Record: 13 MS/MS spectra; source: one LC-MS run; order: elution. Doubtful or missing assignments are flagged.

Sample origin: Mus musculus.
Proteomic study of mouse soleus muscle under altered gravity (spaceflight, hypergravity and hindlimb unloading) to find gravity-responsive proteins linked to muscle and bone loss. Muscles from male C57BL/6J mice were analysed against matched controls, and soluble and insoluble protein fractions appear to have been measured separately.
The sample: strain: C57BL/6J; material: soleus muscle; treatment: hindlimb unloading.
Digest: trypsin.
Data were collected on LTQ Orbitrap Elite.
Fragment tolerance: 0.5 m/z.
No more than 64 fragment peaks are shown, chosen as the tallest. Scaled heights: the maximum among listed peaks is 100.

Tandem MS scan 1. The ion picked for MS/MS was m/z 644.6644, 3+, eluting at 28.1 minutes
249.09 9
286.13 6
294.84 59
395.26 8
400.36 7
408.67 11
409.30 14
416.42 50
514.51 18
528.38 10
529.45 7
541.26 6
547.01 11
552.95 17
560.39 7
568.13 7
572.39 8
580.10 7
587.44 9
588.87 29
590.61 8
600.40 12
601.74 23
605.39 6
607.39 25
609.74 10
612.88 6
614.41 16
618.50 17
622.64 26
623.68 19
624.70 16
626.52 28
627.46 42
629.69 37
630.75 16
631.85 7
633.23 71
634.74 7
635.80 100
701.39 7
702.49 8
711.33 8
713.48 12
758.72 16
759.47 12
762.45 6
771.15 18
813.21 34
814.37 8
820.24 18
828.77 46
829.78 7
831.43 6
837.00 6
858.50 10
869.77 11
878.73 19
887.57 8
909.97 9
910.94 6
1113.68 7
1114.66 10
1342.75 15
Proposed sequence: LYDNHLGKSN[Deamidated]NFQKPR
Match confidence: 85%
Alternatives: LYDNHLGKSNN[Deamidated]FQKPR 10%
Mods: deamidation on N10
Precursor error: +3.3 ppm
Bonds covered: 9 of 15
Neutral mass: 1930.971 Da
Fragment ions (first sequence):
mz,ion
828.77,y14^2
629.69,b11^2
813.21,b7
588.87,y10^2
514.51,y13^3 or b9^2
771.15,y13^2
552.95,y14^3
528.38,y4
909.97,y15^2
249.09,a2
572.39,b10^2
395.26,y6^2
814.37,b7 M+1
400.36,y3
560.39,y9^2

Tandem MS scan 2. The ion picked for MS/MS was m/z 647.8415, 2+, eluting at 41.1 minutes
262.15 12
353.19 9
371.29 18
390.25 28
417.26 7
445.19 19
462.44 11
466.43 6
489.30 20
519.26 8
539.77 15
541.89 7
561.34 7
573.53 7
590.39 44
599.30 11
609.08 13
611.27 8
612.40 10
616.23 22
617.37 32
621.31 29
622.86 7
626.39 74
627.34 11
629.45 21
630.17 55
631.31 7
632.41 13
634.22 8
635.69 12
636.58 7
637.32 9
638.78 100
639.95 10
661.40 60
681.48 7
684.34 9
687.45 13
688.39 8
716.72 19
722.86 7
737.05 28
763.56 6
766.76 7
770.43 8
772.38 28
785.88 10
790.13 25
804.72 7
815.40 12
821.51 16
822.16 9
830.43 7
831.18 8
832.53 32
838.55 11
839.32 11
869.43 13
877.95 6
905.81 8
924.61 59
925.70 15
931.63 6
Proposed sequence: ESFVK[Carbamyl]ATVQSR
Match confidence: 90%
Mods: carbamylation on K5
Precursor error: +0.6 ppm
Bonds covered: 7 of 10
Neutral mass: 1293.668 Da
Fragment ions:
mz,ion
638.78,p-H2O^2
661.40,y6
590.39,y5
832.53,y7
617.37,b5-NH3
390.25,y3
489.30,y4
445.19,b4-H2O
687.45,b6-H2O
262.15,y2
634.22,b5
931.63,y8
466.43,y8^2

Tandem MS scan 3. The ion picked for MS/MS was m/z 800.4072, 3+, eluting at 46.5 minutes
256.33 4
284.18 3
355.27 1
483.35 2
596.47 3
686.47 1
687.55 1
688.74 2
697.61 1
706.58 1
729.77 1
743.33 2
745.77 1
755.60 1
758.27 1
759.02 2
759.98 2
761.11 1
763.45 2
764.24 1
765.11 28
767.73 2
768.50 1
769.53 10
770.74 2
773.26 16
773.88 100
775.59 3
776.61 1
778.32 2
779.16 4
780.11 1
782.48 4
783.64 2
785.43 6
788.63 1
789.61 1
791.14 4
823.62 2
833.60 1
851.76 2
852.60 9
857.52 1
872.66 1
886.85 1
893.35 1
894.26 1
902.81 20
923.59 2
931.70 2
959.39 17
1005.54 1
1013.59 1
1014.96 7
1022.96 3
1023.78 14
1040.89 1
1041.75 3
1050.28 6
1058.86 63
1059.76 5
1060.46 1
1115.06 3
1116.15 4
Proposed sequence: [Carbamidomethyl]-ILAQITGTEHLTESENDNTKK
Match confidence: 35%
Neutral mass: 2398.200 Da
Fragment ions:
mz,ion
1058.86,y19^2
902.81,y16^2
959.39,y17^2
773.26,y13^2
256.33,a2
284.18,b2
1022.96,y18^2
1115.06,y20^2
596.47,b5
851.76,y15^2
483.35,b4

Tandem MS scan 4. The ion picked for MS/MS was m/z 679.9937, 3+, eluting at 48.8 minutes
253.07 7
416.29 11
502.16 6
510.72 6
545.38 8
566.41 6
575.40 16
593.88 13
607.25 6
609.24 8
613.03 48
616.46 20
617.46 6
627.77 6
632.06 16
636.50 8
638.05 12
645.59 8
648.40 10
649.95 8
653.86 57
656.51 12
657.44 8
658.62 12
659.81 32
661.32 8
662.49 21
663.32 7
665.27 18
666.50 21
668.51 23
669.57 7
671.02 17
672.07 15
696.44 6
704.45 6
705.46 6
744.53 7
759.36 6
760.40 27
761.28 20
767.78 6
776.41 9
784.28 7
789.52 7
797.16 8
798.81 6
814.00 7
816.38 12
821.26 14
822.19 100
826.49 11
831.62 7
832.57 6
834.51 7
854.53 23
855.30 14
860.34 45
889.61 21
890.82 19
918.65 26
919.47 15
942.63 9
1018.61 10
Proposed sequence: no confident match
Neutral mass: 2036.959 Da

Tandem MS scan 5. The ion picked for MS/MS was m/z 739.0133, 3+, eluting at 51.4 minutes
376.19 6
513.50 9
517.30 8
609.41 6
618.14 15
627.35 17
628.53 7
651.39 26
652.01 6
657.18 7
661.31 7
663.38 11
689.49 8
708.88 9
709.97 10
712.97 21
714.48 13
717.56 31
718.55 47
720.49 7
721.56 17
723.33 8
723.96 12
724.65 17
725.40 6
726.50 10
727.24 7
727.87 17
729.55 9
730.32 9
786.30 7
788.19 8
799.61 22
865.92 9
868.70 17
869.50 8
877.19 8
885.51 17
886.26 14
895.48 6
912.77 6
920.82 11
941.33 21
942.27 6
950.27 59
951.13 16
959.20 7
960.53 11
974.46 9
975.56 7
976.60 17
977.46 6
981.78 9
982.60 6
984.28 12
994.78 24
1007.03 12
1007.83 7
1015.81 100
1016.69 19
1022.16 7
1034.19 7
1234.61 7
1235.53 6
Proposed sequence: K[Carbamidomethyl]MEGDLNEMEIQLNHSNR
Match confidence: 60%
Alternatives: [Carbamidomethyl]-KMEGDLNEMEIQLNHSNR 15%; KM[Carbamidomethyl]EGDLNEMEIQLNHSNR 10%
Neutral mass: 2214.018 Da
Fragment ions (first sequence):
mz,ion
1015.81,y17^2
950.27,y16^2
799.61,y13^2
868.70,y7
885.51,y15^2
627.35,y5
618.14,b10^2 or b5
920.82,b15^2
981.78,y8
974.46,b8
729.55,b12-H2O^2
513.50,y4
723.33,y6-NH3
628.53,y5 M+1
1234.61,b10
975.56,b8 M+1
1235.53,b10 M+1
376.19,y3
982.60,y8 M+1

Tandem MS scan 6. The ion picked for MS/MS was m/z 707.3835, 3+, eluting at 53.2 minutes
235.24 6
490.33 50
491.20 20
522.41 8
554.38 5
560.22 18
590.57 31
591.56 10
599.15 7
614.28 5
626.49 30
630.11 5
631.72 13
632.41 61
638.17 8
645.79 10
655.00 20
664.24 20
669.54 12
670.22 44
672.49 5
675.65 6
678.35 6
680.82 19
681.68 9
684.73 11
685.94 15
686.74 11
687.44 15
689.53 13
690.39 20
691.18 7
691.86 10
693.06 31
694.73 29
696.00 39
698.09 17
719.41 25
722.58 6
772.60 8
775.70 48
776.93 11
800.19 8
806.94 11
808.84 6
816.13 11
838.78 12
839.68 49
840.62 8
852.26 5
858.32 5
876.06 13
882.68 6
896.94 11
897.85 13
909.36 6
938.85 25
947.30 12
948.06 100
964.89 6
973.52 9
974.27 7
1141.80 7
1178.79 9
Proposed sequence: none found
Neutral mass: 2119.129 Da

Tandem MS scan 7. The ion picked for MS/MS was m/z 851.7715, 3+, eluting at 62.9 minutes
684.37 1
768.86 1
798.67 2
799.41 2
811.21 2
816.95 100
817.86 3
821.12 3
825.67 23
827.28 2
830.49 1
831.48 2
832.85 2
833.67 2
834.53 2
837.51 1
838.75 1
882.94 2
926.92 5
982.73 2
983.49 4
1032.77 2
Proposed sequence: IGDVVLSIDGISAQGMTH[Carbamidomethyl]LEAQNK
Match confidence: 10%
Alternatives: IGDVVLSIDGISAQGM[Carbamidomethyl]THLEAQNK 10%; [Carbamidomethyl]-IGDVVLSIDGISAQGMTHLEAQNK 5%
Neutral mass: 2552.293 Da
Fragment ions (first sequence):
mz,ion
983.49,b19^2

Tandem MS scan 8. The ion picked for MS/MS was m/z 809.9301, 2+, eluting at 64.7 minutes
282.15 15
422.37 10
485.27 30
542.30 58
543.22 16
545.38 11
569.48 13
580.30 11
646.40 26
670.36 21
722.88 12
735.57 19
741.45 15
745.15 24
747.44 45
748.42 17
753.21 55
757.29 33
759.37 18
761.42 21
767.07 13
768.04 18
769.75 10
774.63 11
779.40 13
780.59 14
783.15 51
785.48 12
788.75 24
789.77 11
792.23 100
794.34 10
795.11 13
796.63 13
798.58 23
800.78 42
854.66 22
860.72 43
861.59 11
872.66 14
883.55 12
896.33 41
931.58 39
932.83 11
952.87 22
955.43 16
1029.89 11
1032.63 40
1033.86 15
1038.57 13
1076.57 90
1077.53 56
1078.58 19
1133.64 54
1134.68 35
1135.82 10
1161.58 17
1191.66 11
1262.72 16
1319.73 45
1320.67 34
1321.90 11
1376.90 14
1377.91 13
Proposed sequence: VGEATETALTTLVE[Carbamidomethyl]K
Match confidence: 60%
Alternatives: VGEATETALTTLVEK[Carbamidomethyl] 10%
Neutral mass: 1617.846 Da
Fragment ions (first sequence):
mz,ion
747.44,y6
860.72,y7
800.78,p-H2O^2
1032.63,y9
931.58,y8
646.40,y5
670.36,b7-H2O
759.37,b8
748.42,y6 M+1
1161.58,y10
1262.72,y11
955.43,b10-H2O
741.45,b8-H2O
545.38,y4
861.59,y7 M+1

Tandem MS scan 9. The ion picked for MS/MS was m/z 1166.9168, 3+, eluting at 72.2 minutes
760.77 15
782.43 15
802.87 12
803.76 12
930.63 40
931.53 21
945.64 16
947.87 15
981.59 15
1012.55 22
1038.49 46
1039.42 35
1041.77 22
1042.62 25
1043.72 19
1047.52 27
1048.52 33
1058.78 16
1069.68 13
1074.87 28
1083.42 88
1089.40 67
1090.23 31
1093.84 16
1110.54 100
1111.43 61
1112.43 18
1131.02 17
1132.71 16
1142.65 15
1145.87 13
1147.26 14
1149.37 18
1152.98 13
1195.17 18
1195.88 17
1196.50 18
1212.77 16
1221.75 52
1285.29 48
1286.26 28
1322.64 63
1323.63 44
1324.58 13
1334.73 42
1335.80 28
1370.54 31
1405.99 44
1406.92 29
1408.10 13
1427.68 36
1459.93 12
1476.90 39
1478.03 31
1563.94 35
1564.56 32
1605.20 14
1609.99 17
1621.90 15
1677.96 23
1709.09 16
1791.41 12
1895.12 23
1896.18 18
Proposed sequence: unidentified
Neutral mass: 3497.729 Da

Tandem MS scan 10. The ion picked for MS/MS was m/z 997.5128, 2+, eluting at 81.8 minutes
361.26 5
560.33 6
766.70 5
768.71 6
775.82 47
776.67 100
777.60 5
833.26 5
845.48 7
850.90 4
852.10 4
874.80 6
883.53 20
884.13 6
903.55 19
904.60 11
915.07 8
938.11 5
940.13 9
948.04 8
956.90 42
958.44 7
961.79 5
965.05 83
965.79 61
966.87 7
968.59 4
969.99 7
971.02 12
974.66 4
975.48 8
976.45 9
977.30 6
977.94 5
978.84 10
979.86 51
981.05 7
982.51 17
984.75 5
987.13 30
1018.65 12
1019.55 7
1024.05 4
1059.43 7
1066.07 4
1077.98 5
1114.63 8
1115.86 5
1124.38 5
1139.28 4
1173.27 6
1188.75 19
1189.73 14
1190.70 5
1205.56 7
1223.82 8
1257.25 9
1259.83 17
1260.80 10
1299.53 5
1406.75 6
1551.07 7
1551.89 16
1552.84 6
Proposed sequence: NLTEEM[Oxidation]AGLDETIAKLTK at M+1
Match confidence: 90%
Mods: oxidation on M6
Bonds covered: 9 of 17
Neutral mass: 1993.011 Da (M+1 peak)
Fragment ions:
mz,ion
883.53,y16^2
1188.75,y11
903.55,y8
1259.83,y12
1189.73,y11 M+1
1018.65,y9
904.60,y8 M+1
1260.80,y12 M+1
940.13,y17^2
975.48,b9
1114.63,y10-NH3
958.44,b9-NH3
1019.55,y9 M+1
845.48,b8-NH3
560.33,y5
1406.75,y13
361.26,y3

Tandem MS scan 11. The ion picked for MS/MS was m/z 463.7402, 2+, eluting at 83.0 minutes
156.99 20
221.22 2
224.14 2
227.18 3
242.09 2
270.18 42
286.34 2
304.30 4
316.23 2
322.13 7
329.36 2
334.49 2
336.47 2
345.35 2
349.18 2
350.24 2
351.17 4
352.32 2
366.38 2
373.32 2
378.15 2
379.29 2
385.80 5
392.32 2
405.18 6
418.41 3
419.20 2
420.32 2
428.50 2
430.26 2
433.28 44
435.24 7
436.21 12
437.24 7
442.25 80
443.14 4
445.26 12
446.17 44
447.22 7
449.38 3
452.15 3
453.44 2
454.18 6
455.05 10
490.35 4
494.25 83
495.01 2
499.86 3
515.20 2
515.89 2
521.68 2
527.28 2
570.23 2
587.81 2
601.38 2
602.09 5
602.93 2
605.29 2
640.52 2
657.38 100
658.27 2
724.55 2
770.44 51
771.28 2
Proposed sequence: [Carbamyl]-ILYGDFR
Match confidence: 90%
Mods: carbamylation on the N-terminus
Precursor error: +0.1 ppm
Bonds covered: 5 of 6
Neutral mass: 925.466 Da
Fragment ions:
mz,ion
657.38,y5
494.25,y4
770.44,y6
433.28,b3
270.18,b2
156.99,b1
455.05,p-H2O^2
322.13,y2
437.24,y3
405.18,a3
385.80,y6^2
490.35,b4
304.30,y2-H2O
658.27,y5 M+1
771.28,y6 M+1
329.36,y5^2

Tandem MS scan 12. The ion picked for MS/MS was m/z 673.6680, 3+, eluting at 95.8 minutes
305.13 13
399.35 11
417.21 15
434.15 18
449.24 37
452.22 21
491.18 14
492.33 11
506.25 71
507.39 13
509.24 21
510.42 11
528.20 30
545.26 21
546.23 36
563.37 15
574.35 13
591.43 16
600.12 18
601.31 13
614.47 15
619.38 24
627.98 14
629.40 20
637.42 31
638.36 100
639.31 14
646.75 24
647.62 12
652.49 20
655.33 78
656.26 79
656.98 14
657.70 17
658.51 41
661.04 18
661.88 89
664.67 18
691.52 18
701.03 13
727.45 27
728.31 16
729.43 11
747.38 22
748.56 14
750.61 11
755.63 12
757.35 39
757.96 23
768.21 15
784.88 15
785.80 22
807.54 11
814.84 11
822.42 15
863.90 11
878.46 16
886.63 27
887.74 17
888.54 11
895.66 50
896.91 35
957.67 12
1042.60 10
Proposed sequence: NLQEEISDLTEQIAETGK at M+1
Match confidence: 70%
Neutral mass: 2017.982 Da (M+1 peak)
Fragment ions:
mz,ion
895.66,y16^2
757.35,b13^2
727.45,b6
545.26,y10^2
434.15,y4
728.31,b6 M+1
417.21,y4-NH3
614.47,b5
701.03,b12^2
305.13,y3
1042.60,b9

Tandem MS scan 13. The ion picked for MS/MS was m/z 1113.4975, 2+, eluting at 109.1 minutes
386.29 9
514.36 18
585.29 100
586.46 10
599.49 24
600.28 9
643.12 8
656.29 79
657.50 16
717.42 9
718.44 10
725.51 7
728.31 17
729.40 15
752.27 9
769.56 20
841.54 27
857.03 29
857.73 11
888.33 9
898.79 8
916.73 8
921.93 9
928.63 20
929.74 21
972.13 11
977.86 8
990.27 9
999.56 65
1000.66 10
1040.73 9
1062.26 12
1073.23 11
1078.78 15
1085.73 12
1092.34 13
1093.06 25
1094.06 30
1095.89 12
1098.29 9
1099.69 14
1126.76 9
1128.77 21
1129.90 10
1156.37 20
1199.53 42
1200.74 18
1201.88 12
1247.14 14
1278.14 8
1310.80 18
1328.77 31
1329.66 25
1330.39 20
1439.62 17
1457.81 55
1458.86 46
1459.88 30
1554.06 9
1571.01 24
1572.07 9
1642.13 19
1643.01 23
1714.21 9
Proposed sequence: C[Pyro-carbamidomethyl]ELQAALEEAEASLEHEEGK
Match confidence: 35%
Alternatives: C[Pyro-carbamidomethyl]EIQAALEEAEASLEHEEGK 35%
Neutral mass: 2224.980 Da
Fragment ions (first sequence):
mz,ion
585.29,b5
656.29,b6
999.56,y9
1457.81,y13
1458.86,y13 M+1
1199.53,y11
1328.77,y12
857.03,y16^2
841.54,y7
1329.66,y12 M+1
599.49,y5
1571.01,y14
1643.01,y15 M+1
1128.77,y10
928.63,y8
769.56,b7
1642.13,y15
1310.80,y12-H2O
514.36,b4
728.31,y6
1129.90,y10 M+1
1000.66,y9 M+1
586.46,b5 M+1
1572.07,y14 M+1
386.29,b3
1040.73,b19^2
898.79,b8
977.86,y18^2